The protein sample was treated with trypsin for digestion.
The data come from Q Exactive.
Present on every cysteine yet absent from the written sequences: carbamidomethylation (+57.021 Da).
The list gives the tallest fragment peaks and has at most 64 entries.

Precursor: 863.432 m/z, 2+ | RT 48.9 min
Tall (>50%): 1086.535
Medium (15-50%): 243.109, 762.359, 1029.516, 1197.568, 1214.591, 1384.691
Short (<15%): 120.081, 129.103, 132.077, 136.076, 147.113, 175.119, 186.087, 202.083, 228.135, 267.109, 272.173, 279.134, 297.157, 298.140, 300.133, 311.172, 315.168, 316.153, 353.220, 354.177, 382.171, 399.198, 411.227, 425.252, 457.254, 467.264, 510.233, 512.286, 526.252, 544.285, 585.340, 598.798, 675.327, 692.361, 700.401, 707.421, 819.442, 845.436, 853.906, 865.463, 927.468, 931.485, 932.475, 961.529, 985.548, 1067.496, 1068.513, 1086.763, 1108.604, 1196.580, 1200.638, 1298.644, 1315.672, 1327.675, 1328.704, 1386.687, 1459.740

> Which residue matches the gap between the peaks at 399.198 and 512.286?
The residue matching the gap of 113.088 is leucine or isoleucine (L/I), residue mass 113.084.

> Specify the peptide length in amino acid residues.
Its length is 18 residues.

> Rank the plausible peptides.
GGQVGLQGPGLSMSGPQR (prob. 90%)

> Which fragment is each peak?
175.119 -> y1+, 186.087 -> internal GQ, 228.135 -> internal QV, 243.109 -> b3+, 382.171 -> b5-NH3+, 399.198 -> b5+, 457.254 -> y4+, 512.286 -> b6+, 544.285 -> y5+, 598.798 -> y12-H2O++, 675.327 -> y6+, 762.359 -> y7+, 932.475 -> y9+, 1029.516 -> y10+, 1068.513 -> y11-H2O+, 1086.535 -> y11+, 1196.580 -> y12-H2O+, 1197.568 -> y12-NH3+, 1214.591 -> y12+, 1327.675 -> y13+, 1384.691 -> y14+

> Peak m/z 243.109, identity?
m/z 243.109: b3+, the first 3 residues (GGQ), charge 1+.

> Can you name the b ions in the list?
b3, b5 and b6.

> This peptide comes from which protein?
PDZ domain-containing protein (JEQ12_011133, A0A835ZU67), residues 5673 to 5690 (not unique: other genes encoding it, 1).

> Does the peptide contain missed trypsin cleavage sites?
Count: 0.